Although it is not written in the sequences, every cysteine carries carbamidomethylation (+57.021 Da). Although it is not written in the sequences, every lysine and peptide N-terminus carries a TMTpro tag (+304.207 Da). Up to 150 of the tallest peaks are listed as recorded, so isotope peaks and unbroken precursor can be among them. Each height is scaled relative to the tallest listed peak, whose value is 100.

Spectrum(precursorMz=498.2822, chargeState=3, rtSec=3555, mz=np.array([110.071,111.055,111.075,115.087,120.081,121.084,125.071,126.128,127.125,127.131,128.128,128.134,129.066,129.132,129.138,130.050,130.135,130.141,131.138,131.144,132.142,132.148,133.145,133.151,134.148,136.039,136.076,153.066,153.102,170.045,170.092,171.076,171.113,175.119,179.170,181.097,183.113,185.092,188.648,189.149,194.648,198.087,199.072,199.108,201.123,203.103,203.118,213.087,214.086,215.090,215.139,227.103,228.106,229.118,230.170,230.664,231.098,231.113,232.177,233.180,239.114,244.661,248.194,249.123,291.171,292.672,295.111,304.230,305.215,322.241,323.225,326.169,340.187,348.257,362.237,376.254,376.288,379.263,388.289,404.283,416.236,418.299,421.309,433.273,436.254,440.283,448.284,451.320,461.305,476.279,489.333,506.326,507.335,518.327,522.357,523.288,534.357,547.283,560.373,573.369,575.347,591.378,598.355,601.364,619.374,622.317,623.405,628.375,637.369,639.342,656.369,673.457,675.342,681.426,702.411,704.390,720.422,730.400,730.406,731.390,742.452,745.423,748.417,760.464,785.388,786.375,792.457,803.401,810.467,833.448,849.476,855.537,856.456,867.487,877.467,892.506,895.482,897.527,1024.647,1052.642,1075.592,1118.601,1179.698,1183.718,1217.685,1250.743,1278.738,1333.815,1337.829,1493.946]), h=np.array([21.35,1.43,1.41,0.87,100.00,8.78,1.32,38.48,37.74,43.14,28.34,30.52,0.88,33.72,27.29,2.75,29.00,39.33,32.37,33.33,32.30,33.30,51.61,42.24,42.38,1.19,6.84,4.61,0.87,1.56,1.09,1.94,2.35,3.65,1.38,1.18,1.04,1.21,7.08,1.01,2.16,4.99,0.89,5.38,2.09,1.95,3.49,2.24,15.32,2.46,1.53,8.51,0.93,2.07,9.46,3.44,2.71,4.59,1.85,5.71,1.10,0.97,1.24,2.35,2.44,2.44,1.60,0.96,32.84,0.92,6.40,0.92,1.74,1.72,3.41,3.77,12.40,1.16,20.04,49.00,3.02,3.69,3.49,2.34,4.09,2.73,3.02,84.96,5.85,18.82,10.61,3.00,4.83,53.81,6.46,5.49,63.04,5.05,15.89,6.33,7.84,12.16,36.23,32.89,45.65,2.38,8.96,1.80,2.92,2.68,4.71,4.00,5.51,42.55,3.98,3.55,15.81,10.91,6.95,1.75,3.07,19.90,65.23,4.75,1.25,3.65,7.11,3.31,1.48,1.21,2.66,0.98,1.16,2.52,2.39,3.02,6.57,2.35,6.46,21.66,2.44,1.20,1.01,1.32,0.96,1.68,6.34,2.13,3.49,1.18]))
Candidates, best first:
1. VNTEFM[+15.9949]K (prob. 99%)
Monoisotopic mass: 1491.8252 Da; Explained intensity: 75%; Cleavages seen: 6 of 6; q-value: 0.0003; Taxon: Rattus norvegicus; Order not shown by the fragments: none
Peaks accounted for:
451.320,y1
598.355,y2
745.423,y3
404.283,b1
518.327,b2
619.374,b3
748.417,b4
895.482,b5
534.357,y2-CH4SO
291.171,y2-NH3 2+
681.426,y3-CH4SO
810.467,y4-CH4SO
856.456,y4-H2O
601.364,b3-H2O
730.406,b4-H2O
731.390,b4-NH3
877.467,b5-H2O
376.288,a1
591.378,a3
720.422,a4
867.487,a5
203.103,int(TE-CO)
213.087,int(TE-H2O)
231.098,int(TE)
295.111,int(FM[+15.9949])
120.081,immonium F
305.215,tag ion
126.128,tag reporter
127.125,tag reporter
127.131,tag reporter
128.128,tag reporter
128.134,tag reporter
129.132,tag reporter
129.138,tag reporter
130.135,tag reporter
130.141,tag reporter
131.138,tag reporter
131.144,tag reporter
132.142,tag reporter
132.148,tag reporter
133.145,tag reporter
133.151,tag reporter
134.148,tag reporter
121.084,immonium F 13C

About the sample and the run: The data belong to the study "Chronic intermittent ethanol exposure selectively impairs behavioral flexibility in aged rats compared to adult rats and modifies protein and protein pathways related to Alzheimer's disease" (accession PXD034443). The sample comes from Rattus norvegicus. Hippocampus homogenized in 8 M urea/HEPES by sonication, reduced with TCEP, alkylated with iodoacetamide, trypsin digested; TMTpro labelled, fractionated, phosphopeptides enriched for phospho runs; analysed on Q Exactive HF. Conditions of this sample: material: hippocampus; time: young adult (8 weeks old at start); tmt mix: ethanol gavage and water gavage rats; fraction: 5. The peptides result from digestion with trypsin. Data acquired on Q Exactive HF.